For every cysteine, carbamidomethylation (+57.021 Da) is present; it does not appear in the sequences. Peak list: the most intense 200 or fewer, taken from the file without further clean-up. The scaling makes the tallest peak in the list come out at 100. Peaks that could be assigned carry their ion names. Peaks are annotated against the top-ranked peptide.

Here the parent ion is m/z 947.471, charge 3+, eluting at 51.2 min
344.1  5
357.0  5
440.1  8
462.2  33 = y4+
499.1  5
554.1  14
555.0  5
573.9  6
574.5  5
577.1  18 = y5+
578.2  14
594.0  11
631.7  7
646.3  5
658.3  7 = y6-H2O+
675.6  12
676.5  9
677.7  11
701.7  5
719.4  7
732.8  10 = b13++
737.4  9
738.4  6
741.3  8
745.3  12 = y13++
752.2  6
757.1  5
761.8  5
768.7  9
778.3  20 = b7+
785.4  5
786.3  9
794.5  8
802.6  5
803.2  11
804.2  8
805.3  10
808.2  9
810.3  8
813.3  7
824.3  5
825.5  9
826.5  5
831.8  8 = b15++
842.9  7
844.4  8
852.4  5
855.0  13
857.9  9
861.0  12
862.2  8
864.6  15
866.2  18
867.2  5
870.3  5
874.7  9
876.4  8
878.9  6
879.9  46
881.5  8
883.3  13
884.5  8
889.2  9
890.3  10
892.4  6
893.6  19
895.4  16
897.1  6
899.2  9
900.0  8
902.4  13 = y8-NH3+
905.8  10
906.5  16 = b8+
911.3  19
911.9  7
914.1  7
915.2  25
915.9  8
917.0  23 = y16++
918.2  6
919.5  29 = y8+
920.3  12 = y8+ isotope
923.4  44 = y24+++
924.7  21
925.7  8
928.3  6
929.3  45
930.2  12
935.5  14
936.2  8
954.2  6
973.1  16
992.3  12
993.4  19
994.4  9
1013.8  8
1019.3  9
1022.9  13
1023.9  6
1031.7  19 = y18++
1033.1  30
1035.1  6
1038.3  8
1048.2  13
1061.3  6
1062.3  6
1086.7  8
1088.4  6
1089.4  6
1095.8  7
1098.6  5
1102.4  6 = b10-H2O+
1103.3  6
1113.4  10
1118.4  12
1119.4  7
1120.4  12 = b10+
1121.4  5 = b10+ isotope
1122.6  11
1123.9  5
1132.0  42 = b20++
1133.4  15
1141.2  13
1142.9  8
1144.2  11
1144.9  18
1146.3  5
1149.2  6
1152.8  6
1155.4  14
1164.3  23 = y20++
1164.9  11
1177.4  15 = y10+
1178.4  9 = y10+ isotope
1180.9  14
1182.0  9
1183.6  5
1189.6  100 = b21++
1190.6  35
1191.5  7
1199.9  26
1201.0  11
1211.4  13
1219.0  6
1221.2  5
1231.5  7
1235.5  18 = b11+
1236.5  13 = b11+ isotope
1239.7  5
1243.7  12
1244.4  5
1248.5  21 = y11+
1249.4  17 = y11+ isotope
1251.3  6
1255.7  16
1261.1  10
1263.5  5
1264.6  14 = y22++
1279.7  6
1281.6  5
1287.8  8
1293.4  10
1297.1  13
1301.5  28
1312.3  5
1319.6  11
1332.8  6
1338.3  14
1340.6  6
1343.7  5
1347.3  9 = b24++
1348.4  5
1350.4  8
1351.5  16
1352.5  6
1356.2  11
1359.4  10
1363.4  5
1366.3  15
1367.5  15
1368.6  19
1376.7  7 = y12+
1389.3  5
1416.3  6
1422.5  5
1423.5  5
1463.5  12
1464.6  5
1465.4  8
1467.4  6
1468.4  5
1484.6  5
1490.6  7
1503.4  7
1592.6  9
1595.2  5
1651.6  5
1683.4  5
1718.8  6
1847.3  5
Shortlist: {"ALQEAHQQTLDDLQAEEDKVN[Deamidated]TLTK via the M+1 peak": "90%"}
Modified residues: deamidation on N21
Elemental formula: C119H195N33O47
Monoisotopic mass: 2838.3883 Da
Bonds covered: 16 of 24
Neutral mass: 2839.391 Da (M+1 peak)

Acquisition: The proteins had been digested by trypsin. Frag. method: CID. Fragment m/z values are accurate only to about 0.5.